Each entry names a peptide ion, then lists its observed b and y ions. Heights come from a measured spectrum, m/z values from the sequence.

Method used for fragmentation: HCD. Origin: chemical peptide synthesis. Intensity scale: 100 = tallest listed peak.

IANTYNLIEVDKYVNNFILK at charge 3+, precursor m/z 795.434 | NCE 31
<p m="147.113" h="27"/> (y1)
<p m="185.128" h="100"/> (b2)
<p m="260.197" h="59"/> (y2)
<p m="299.171" h="23"/> (b3)
<p m="373.281" h="21"/> (y3)
<p m="400.219" h="13"/> (b4)
<p m="520.349" h="10"/> (y4)
<p m="569.835" h="8"/> (y9²⁺)
<p m="627.348" h="5"/> (y10²⁺)
<p m="634.392" h="12"/> (y5)
<p m="676.882" h="8"/> (y11²⁺)
<p m="677.325" h="10"/> (b6)
<p m="741.404" h="29"/> (y12²⁺)
<p m="748.435" h="38"/> (y6)
<p m="790.409" h="7"/> (b7)
<p m="797.946" h="45"/> (y13²⁺)
<p m="847.504" h="29"/> (y7)
<p m="854.488" h="24"/> (y14²⁺)
<p m="903.493" h="12"/> (b8)
<p m="911.509" h="61"/> (y15²⁺)
<p m="993.041" h="54"/> (y16²⁺)
<p m="1010.567" h="42"/> (y8)
<p m="1043.565" h="32"/> (y17²⁺)
<p m="1100.586" h="61"/> (y18²⁺)
<p m="1119.594" h="3"/> (b19²⁺)
<p m="1136.105" h="45"/> (y19²⁺)
<p m="1138.662" h="25"/> (y9)
<p m="1253.689" h="40"/> (y10)
<p m="1352.757" h="26"/> (y11)
<p m="1481.800" h="47"/> (y12)
<p m="1594.884" h="21"/> (y13)
<p m="1707.968" h="6"/> (y14)
<p m="1822.011" h="3"/> (y15)

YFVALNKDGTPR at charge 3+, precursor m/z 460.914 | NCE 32
<p m="175.119" h="7"/> (y1)
<p m="272.172" h="18"/> (y2)
<p m="311.139" h="44"/> (b2)
<p m="337.185" h="16"/> (y6²⁺)
<p m="373.219" h="3"/> (y3)
<p m="394.206" h="38"/> (y7²⁺)
<p m="430.241" h="74"/> (y4)
<p m="450.749" h="44"/> (y8²⁺)
<p m="481.245" h="2"/> (b4)
<p m="486.267" h="100"/> (y9²⁺)
<p m="535.801" h="85"/> (y10²⁺)
<p m="545.268" h="85"/> (y5)
<p m="609.336" h="32"/> (y11²⁺)
<p m="673.363" h="43"/> (y6)
<p m="787.406" h="66"/> (y7)
<p m="900.490" h="25"/> (y8)
<p m="971.527" h="25"/> (y9)

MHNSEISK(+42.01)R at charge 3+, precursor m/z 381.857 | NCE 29
<p m="175.119" h="15"/> (y1)
<p m="216.632" h="5"/> (y3²⁺)
<p m="235.594" h="2"/> (b4²⁺)
<p m="269.107" h="31"/> (b2)
<p m="273.174" h="2"/> (y4²⁺)
<p m="300.116" h="2"/> (b5²⁺)
<p m="345.224" h="12"/> (y2)
<p m="383.150" h="13"/> (b3)
<p m="432.257" h="100"/> (y3)
<p m="470.182" h="12"/> (b4)
<p m="545.341" h="29"/> (y4)
<p m="599.224" h="18"/> (b5)

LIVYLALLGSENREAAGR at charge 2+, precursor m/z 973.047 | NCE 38
<p m="175.119" h="26"/> (y1)
<p m="227.175" h="100"/> (b2)
<p m="232.140" h="3"/> (y2)
<p m="303.178" h="7"/> (y3)
<p m="326.244" h="61"/> (b3)
<p m="374.215" h="19"/> (y4)
<p m="489.307" h="22"/> (b4)
<p m="503.257" h="11"/> (y5)
<p m="523.752" h="2"/> (y10²⁺)
<p m="580.294" h="6"/> (y11²⁺)
<p m="602.391" h="7"/> (b5)
<p m="659.358" h="3"/> (y6)
<p m="672.355" h="7"/> (y13²⁺)
<p m="673.428" h="20"/> (b6)
<p m="728.897" h="6"/> (y14²⁺)
<p m="773.401" h="9"/> (y7)
<p m="786.512" h="4"/> (b7)
<p m="810.429" h="17"/> (y15²⁺)
<p m="859.963" h="19"/> (y16²⁺)
<p m="916.505" h="6"/> (y17²⁺)
<p m="1046.497" h="10"/> (y10)
<p m="1159.581" h="8"/> (y11)
<p m="1272.666" h="6"/> (y12)
<p m="1343.703" h="6"/> (y13)
<p m="1456.787" h="3"/> (y14)

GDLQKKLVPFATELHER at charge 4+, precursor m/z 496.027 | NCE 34
<p m="173.056" h="12"/> (b2)
<p m="175.119" h="30"/> (y1)
<p m="221.114" h="25"/> (y3²⁺)
<p m="277.656" h="21"/> (y4²⁺)
<p m="286.140" h="17"/> (b3)
<p m="304.162" h="26"/> (y2)
<p m="342.177" h="4"/> (y5²⁺)
<p m="367.189" h="100"/> (y9³⁺)
<p m="376.225" h="2"/> (b10³⁺)
<p m="392.240" h="16"/> (b7²⁺)
<p m="392.701" h="23"/> (y6²⁺)
<p m="400.212" h="2"/> (y10³⁺)
<p m="414.198" h="8"/> (b4)
<p m="428.220" h="37"/> (y7²⁺)
<p m="441.220" h="53"/> (y3)
<p m="441.774" h="23"/> (b8²⁺)
<p m="490.300" h="3"/> (b9²⁺)
<p m="501.754" h="41"/> (y8²⁺)
<p m="514.296" h="1"/> (b14³⁺)
<p m="523.303" h="3"/> (y13³⁺)
<p m="542.293" h="4"/> (b5)
<p m="550.280" h="83"/> (y9²⁺)
<p m="554.305" h="38"/> (y4)
<p m="559.982" h="1"/> (b15³⁺)
<p m="563.835" h="4"/> (b10²⁺)
<p m="599.353" h="1"/> (b11²⁺)
<p m="599.814" h="3"/> (y10²⁺)
<p m="603.684" h="1"/> (y15³⁺)
<p m="670.388" h="12"/> (b6)
<p m="683.347" h="25"/> (y5)
<p m="783.472" h="15"/> (b7)
<p m="784.395" h="37"/> (y6)
<p m="855.432" h="58"/> (y7)
<p m="882.541" h="11"/> (b8)
<p m="1002.500" h="30"/> (y8)
<p m="1099.553" h="3"/> (y9)

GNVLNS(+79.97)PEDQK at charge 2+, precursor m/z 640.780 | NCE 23
<p m="147.113" h="18"/> (y1)
<p m="172.072" h="48"/> (b2)
<p m="271.140" h="89"/> (b3)
<p m="275.171" h="24"/> (y2)
<p m="384.224" h="28"/> (b4)
<p m="390.198" h="13"/> (y3)
<p m="505.713" h="21"/> (y8²⁺)
<p m="555.247" h="39"/> (y9²⁺)
<p m="616.294" h="41"/> (y5)
<p m="783.292" h="29"/> (y6)
<p m="891.361" h="8"/> (b8)
<p m="897.335" h="100"/> (y7)
<p m="1006.388" h="12"/> (b9)
<p m="1010.419" h="86"/> (y8)
<p m="1109.487" h="13"/> (y9)